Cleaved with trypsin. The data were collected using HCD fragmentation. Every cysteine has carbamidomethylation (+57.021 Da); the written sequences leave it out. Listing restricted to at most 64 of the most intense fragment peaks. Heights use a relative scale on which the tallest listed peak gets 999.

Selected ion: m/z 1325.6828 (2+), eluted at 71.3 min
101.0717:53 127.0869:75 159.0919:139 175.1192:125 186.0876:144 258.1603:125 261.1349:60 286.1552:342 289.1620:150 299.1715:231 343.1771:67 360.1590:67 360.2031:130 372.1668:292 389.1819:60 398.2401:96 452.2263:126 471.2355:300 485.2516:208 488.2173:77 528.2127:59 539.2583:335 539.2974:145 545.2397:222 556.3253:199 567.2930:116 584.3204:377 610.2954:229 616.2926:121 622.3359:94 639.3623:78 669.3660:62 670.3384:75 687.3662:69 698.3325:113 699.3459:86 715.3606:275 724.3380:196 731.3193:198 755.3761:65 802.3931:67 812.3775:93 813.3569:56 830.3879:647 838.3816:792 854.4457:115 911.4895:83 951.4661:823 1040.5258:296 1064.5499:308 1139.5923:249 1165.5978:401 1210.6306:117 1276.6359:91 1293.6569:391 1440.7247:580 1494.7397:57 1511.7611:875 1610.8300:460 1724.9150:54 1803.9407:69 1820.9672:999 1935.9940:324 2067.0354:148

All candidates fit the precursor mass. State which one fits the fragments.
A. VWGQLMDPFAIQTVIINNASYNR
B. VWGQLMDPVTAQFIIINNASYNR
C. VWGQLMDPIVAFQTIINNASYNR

Choice C (VWGQLMDPIVAFQTIINNASYNR).

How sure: almost certain, 99%
Annotation:
mz,ion
1820.9672,y16
1511.7611,y13
951.4661,y8
838.3816,y7
830.3879,b7
1440.7247,y12
1610.8300,y14
1165.5978,y10
1293.6569,y11
584.3204,b5
286.1552,b2
539.2583,y4
1935.9940,y17
1064.5499,y9
471.2355,b4
1040.5258,b9
372.1668,int(WGQ)
715.3606,b6
1139.5923,b10
299.1715,int(GQL)
610.2954,y5
485.2516,int(WGQL)
556.3253,a5
724.3380,y6
289.1620,y2
2067.0354,y18
186.0876,int(GQ)
159.0919,W immonium
452.2263,y3
258.1603,a2
175.1192,y1
1210.6306,b11
567.2930,b5-17
698.3325,b6-17
812.3775,b7-18
1276.6359,y11-17
488.2173,int(QLMD)
1803.9407,y16-17
687.3662,a6
343.1771,b3
802.3931,a7
360.1590,int(LMD)
1494.7397,y13-17
813.3569,b7-17
101.0717,Q immonium